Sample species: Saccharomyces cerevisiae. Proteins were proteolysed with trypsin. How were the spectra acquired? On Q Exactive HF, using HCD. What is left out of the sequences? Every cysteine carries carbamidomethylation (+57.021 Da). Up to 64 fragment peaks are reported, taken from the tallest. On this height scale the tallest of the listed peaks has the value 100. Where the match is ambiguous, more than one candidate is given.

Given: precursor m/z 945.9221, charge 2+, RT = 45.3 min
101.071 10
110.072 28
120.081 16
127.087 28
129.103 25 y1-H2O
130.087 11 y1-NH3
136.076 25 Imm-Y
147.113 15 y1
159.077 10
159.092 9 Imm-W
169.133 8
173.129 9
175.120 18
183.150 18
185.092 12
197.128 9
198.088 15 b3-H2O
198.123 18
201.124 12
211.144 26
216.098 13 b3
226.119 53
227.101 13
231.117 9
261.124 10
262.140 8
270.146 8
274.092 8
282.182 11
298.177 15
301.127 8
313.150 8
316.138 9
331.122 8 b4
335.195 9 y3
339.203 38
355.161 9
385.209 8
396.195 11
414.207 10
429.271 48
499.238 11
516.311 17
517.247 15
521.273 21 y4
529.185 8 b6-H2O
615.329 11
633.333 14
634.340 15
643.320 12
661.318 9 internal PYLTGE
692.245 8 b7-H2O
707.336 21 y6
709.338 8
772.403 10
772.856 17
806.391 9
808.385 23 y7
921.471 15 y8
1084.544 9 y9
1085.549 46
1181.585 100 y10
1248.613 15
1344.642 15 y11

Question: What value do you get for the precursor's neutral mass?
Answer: 1889.830 Da, calculated as (m/z − 1.00728) × 2.

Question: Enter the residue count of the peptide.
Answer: Its length is 17 residues.

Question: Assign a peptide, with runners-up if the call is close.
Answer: GSADDTYPYLTGEWSTK (confidence 99%)

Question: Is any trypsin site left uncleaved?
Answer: Count: 0.

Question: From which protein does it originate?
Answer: Fatty acid synthase subunit beta (FAS1, P07149), residues 772 to 788.